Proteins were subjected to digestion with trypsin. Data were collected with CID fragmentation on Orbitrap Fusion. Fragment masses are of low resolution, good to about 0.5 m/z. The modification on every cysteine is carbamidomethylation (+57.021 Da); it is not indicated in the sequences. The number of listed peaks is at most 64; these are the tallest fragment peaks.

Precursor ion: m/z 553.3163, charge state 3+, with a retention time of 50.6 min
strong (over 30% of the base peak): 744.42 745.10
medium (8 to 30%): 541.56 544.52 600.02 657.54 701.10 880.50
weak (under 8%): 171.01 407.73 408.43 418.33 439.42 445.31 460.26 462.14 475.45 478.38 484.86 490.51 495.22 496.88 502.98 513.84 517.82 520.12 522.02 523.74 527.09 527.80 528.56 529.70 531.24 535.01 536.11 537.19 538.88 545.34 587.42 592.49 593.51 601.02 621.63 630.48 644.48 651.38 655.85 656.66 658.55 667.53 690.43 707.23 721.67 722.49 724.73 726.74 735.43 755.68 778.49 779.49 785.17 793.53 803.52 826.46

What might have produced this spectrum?
AVSSDGVLDVKLTTPR
Match probability: 0.99

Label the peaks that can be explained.
171.01,b(2)
460.26,b(5)
522.02,y(9)^2
587.42,y(5)
600.02,y(11)^2
657.54,y(12)^2
701.10,y(13)^2
744.42,y(14)^2

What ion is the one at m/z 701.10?
The peak at m/z 701.10 is y(13)^2: the last 13 residues (SDGVLDVKLTTPR), charge 2+.

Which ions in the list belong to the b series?
b2 and b5.